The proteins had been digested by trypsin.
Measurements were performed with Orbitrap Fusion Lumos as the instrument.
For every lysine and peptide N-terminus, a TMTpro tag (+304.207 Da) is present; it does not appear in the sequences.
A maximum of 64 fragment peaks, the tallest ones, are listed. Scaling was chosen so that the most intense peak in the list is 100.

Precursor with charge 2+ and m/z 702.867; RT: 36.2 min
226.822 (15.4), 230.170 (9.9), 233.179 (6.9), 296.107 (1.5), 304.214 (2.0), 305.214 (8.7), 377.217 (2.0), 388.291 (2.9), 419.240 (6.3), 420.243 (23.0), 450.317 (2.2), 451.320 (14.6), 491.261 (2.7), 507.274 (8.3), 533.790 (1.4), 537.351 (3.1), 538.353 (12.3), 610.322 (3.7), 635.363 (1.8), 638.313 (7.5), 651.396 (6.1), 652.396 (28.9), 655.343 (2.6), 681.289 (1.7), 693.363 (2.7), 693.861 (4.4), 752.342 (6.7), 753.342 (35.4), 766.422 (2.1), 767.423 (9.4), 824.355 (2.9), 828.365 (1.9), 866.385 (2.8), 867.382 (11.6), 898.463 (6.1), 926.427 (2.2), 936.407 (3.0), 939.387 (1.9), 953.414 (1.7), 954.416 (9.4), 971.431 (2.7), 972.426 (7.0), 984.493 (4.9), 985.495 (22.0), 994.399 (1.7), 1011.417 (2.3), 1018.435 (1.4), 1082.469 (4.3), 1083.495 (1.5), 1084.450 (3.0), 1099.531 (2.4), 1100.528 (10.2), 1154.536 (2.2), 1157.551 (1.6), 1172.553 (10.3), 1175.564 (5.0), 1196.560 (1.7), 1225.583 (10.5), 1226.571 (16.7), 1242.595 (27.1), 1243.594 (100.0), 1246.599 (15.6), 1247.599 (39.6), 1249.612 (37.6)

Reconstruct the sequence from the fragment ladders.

From precursor m/z 702.867 and charge 2+, the neutral mass comes to 1403.719 Da.

The y-ion series, read from the C-terminus, with a start of 19.018 (water plus a proton):
y1 451.320: +432.302 = K(+304.21)
y2 538.353: +87.033 = S
y3 652.396: +114.043 = N
y4 767.423: +115.027 = D
y5 898.463: +131.040 = M
y6 985.495: +87.032 = S
From the final y ion to the full peptide (MH+): 419.23 = D with the terminal +304.21

b series, reading in from the N-terminus, initial value a proton (1.007):
b1 420.243: +419.236 = D with the terminal +304.21
b2 507.274: +87.031 = S
b3 638.313: +131.039 = M
b4 753.342: +115.029 = D
b5 867.382: +114.040 = N
b6 954.416: +87.034 = S
Gap from the last b ion to MH+ - H2O: 432.30 = K(+304.21)

The peptide that matches is DSMDNSK, with a calculated mass of 1403.721 Da.

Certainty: confident
Ion assignments: 305.214 tag ion; 420.243 b1; 451.320 y1; 507.274 b2; 538.353 y2; 610.322 a3; 635.363 y3-NH3; 638.313 b3; 652.396 y3; 693.861 parent-H2O^2; 753.342 b4; 767.423 y4; 867.382 b5; 898.463 y5; 926.427 a6; 936.407 b6-H2O; 954.416 b6; 985.495 y6